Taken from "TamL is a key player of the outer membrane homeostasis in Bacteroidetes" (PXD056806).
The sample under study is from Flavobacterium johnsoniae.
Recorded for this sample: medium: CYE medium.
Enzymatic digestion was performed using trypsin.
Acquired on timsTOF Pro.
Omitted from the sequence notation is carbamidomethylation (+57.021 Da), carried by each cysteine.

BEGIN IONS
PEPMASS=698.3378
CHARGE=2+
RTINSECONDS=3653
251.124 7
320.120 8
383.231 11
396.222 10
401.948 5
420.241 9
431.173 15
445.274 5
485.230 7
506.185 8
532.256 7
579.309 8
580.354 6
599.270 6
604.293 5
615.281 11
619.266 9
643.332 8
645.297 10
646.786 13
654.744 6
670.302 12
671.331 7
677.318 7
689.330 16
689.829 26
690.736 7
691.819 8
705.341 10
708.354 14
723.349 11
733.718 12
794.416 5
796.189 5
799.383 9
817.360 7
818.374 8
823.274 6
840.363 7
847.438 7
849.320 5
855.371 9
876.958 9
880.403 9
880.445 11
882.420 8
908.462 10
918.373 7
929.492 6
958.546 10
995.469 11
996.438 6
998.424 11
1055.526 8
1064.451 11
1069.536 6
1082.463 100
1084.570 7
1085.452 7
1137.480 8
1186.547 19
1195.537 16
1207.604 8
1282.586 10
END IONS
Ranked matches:
- LSISDDGEGFDIK, probability 0.99
Modifications: none
Monoisotopic mass: 1394.6565 Da
Precursor error: +3.2 ppm
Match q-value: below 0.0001
From protein: histidine kinase (Fjoh_2085, A5FI60)
Residues: 619-631
Measured neutral mass: 1394.661 Da
Order not fixed by the main ion series: S4-D5, D6-G7, G9-K13
Ion assignments: 383.23: b4-H2O; 579.31: y5; 670.30: b7-H2O; 689.33: p-H2O++; 689.83: p-NH3++; 708.35: y6; 817.36: b8; 880.40: y8; 1064.45: y10-H2O; 1082.46: y10; 1195.54: y11; 1282.59: y12